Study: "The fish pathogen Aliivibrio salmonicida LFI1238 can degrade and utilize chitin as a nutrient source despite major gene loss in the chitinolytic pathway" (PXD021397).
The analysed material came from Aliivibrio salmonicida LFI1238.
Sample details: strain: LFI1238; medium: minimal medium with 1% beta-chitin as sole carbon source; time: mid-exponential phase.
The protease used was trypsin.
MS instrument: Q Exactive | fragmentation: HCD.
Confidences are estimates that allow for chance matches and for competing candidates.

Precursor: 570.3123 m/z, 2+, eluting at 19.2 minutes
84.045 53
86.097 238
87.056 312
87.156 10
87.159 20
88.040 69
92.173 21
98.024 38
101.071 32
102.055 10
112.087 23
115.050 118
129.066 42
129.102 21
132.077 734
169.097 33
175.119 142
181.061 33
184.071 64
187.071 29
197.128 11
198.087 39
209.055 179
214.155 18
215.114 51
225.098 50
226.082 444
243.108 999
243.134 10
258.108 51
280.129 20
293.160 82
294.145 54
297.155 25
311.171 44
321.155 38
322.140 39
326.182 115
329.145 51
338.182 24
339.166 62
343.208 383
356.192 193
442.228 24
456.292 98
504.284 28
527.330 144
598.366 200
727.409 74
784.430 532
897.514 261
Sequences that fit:
- NQIGEAAIPAR	0.99
Intensity explained: 73%; Source protein: inorganic diphosphatase (ppaC, B6ES08); Location: 27-37; Measured neutral mass: 1138.610 Da; Order taken from the database: N1-Q2, P9-A10
Peak assignments: b_2 243.108, y_8 784.430, b_2-NH3 226.082, y_3 343.208, a_1 87.056, y_9 897.514, L/I immonium 86.097, y_6 598.366, b_3 356.192, y_5 527.330, y_1 175.119, y_3-NH3 326.182, y_4 456.292, y_7 727.409, b_3-NH3 339.166, E-H2O immonium 84.045, int(GEA) 258.108, int(GEAA) 329.145, a_2 215.114, b_2-H2O 225.098, int(PA) 169.097, Q immonium 101.071, int(GE) 187.071, y_10-H2O 2+ 504.284, b_3-H2O 338.182, R-NH3 immonium 112.087, E immonium 102.055